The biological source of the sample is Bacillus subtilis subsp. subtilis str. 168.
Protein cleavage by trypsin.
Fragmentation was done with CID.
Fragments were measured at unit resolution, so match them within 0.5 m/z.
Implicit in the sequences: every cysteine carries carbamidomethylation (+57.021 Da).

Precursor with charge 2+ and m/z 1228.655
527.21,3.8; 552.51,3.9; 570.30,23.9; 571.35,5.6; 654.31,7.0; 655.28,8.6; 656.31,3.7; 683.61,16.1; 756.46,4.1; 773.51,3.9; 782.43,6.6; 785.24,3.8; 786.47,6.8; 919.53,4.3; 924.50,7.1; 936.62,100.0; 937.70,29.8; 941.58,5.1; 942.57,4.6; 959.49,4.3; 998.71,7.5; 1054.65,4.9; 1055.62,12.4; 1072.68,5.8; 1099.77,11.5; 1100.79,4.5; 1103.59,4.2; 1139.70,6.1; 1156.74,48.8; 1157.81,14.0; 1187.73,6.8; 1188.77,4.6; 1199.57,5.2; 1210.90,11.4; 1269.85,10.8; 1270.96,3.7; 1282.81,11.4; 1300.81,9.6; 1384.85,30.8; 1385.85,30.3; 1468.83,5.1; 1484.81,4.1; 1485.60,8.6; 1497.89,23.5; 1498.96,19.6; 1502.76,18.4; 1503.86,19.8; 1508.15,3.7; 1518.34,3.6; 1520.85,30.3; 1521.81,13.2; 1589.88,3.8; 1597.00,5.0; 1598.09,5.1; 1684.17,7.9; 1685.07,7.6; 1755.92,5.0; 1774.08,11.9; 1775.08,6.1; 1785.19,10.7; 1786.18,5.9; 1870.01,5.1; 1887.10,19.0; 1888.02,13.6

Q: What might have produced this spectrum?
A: GAEANTQTSVIDLGYPGVLPVLNK
ID confidence: very high

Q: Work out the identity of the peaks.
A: {"683.61": "y6", "936.62": "y9", "1099.77": "y10", "1156.74": "y11", "1269.85": "y12", "1384.85": "y13", "1497.89": "y14", "1597.00": "y15", "1684.17": "y16", "1785.19": "y17", "773.51": "b8", "959.49": "b10", "1072.68": "b11", "1187.73": "b12", "1300.81": "b13", "1520.85": "b15", "1774.08": "b18", "1887.10": "b19", "552.51": "y5-H2O", "1139.70": "y11-NH3", "998.71": "y19-H2O²⁺", "527.21": "b6-NH3", "654.31": "b7-H2O", "655.28": "b7-NH3", "756.46": "b8-NH3", "941.58": "b10-H2O", "1054.65": "b11-H2O", "1055.62": "b11-NH3", "1282.81": "b13-H2O", "1502.76": "b15-H2O", "1503.86": "b15-NH3", "1755.92": "b18-H2O", "1870.01": "b19-NH3", "1589.88": "a16", "656.31": "b7-NH3+i", "937.70": "y9+i", "1100.79": "y10+i", "1157.81": "y11+i", "1188.77": "b12+i", "1270.96": "y12+i", "1385.85": "y13+i", "1498.96": "y14+i", "1521.81": "b15+i", "1598.09": "y15+i", "1685.07": "y16+i", "1775.08": "b18+i", "1786.18": "y17+i", "1888.02": "b19+i"}

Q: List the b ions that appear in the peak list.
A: b8, b10, b11, b12, b13, b15, b18 and b19.

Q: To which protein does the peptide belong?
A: Aspartyl/glutamyl-tRNA(Asn/Gln) amidotransferase subunit B (gatB, O30509), residues 30 to 53.